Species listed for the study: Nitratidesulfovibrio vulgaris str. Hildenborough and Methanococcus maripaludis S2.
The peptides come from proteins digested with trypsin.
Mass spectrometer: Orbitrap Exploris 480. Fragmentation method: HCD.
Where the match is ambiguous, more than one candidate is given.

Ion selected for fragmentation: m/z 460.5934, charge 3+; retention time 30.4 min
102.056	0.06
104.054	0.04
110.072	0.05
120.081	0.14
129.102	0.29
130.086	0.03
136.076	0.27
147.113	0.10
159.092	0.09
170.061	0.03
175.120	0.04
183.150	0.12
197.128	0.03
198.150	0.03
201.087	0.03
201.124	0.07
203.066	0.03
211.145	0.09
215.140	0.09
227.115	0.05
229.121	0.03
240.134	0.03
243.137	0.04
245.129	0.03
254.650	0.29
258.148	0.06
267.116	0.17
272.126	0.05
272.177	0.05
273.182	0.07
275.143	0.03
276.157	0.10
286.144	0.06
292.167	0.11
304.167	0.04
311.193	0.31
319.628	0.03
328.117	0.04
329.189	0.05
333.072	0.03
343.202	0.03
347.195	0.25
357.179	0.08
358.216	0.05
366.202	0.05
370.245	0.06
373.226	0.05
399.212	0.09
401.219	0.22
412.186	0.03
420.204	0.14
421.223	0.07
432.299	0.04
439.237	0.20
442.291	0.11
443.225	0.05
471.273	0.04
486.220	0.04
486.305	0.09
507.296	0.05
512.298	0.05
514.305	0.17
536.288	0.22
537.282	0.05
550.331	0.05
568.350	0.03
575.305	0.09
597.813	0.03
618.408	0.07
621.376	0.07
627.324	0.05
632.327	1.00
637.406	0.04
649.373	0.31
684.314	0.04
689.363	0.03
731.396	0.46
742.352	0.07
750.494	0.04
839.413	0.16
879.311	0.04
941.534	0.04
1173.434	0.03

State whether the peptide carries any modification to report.
Nope.

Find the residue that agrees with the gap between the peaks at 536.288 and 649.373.
The gap is 113.085, which matches leucine or isoleucine (L/I), residue mass 113.084.

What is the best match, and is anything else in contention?
YKFPIVGDIAEK, firm, 99%

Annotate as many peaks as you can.
147.113 is y1 +K; 276.157 is y2 +E; 347.195 is y3 +A; 575.305 is y5 +DI; 632.327 is y6 +G; 731.396 is y7 +V; 366.202 is y7^2; 941.534 is y9 +PI; 471.273 is y9^2; 292.167 is b2 +YK; 439.237 is b3 +F; 536.288 is b4 +P; 649.373 is b5 +I; 129.102 is y1-H2O; 130.086 is y1-NH3; 258.148 is y2-H2O; 275.143 is b2-NH3; 421.223 is b3-H2O; 621.376 is a5; 183.150 is int PI-CO; 201.087 is int AE; 201.124 is int DI-CO; 211.145 is int PI; 229.121 is int DI; 245.129 is int FP; 272.126 is int VGD; 357.179 is int GDIA; 358.216 is int FPI; 373.226 is int KFP; 102.056 is imm(E); 120.081 is imm(F); 136.076 is imm(Y)

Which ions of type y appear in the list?
y1, y2, y3, y5, y6, y7 and y9.

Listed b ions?
b2, b3, b4 and b5.